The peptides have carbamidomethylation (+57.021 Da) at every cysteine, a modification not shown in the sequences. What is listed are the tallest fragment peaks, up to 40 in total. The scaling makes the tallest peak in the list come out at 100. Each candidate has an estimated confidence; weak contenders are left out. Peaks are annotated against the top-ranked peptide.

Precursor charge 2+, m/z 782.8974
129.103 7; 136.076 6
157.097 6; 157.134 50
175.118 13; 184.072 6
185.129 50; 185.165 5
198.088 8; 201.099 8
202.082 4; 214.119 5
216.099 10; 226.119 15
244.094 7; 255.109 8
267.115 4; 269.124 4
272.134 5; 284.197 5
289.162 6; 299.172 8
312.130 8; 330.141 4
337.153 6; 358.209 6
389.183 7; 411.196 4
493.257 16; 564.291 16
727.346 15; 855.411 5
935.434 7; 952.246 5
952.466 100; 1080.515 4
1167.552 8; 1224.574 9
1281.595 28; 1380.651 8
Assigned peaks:
175.118	y1 +R
289.162	y2 +N
493.257	y4 +GF
564.291	y5 +A
727.346	y6 +Y
855.411	y7 +Q
952.466	y8 +P
1080.515	y9 +Q
1167.552	y10 +S
1224.574	y11 +G
1281.595	y12 +G
1380.651	y13 +V
185.129	b2 +AL
284.197	b3 +V
272.134	y2-NH3
935.434	y8-NH3
157.134	a2
129.103	int VG-CO
157.097	int VG
184.072	int GGS-H2O
198.088	int SQ-H2O
202.082	int GGS
214.119	int VGG
216.099	int SQ
226.119	int QP
330.141	int GGSQ
389.183	int PQY
136.076	imm. Y
Proposed sequence: ALVGGSQPQYAGFNR (confidence 99%)
Backbone bonds with an ion: 12 of 14 | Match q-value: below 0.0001 | From protein: Penicillin-binding protein 1B (mrcB, B4EUE0) | Protein positions: 438-452 | Species: Proteus mirabilis | Order not shown by the fragments: A1-L2, G12-F13

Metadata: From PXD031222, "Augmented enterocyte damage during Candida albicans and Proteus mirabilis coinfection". Organisms in this study: Candida albicans and Proteus mirabilis HI4320. Conditions of this sample: strain: HI4320; medium: KBM cell culture medium; treatment: none (unconditioned medium); time: 5 h. The peptides come from proteins digested with trypsin. Instrument for these spectra: Q Exactive HF.